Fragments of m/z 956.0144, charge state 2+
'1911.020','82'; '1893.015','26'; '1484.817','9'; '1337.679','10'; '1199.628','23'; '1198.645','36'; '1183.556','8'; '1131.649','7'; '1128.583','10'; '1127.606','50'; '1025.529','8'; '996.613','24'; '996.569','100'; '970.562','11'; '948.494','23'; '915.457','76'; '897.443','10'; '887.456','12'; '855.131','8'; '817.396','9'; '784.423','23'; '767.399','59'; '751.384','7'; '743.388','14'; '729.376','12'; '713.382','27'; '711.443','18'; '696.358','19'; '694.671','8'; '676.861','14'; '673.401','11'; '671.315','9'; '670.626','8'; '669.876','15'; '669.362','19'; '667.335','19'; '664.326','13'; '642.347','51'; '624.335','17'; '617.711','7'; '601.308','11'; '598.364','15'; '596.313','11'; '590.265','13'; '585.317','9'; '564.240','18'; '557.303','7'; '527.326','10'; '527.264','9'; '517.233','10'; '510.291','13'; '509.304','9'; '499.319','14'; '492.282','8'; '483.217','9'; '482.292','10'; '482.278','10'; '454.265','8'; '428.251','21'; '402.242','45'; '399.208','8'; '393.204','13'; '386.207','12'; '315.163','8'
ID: QVSLVDAAMPGMLPVLNR (confident)
PTMs: none
Elemental formula: C83H143N23O24S2
Matched intensity: 58%
Bonds covered: 10 of 17
Protein's organism: Caulobacter vibrioides
Measured neutral mass: 1910.014 Da
Peptide ends: one end was not made by the enzyme
Residues whose order the peaks leave open: Q1-S3, P10-M12, P14-V15, L16-R18
Assignments:
315.163 b3
399.208 internal PGML
402.242 y3
428.251 b4
509.304 b5-H2O
510.291 b5-NH3
527.326 b5
598.364 y5
624.335 b6-H2O
642.347 b6
696.358 b7-NH3
711.443 y6
713.382 b7
767.399 b8-NH3
784.423 b8
897.443 b9-H2O
915.457 b9
996.569 y9
1127.606 y10
1183.556 b12-NH3
1198.645 y11
1911.020 parent

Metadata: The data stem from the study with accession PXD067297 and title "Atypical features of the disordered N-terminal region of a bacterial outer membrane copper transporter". Derived from Caulobacter vibrioides NA1000. Sample conditions: strain: NA1000; medium: PYE. The protease here was trypsin. Note that the instrument was timsTOF Pro.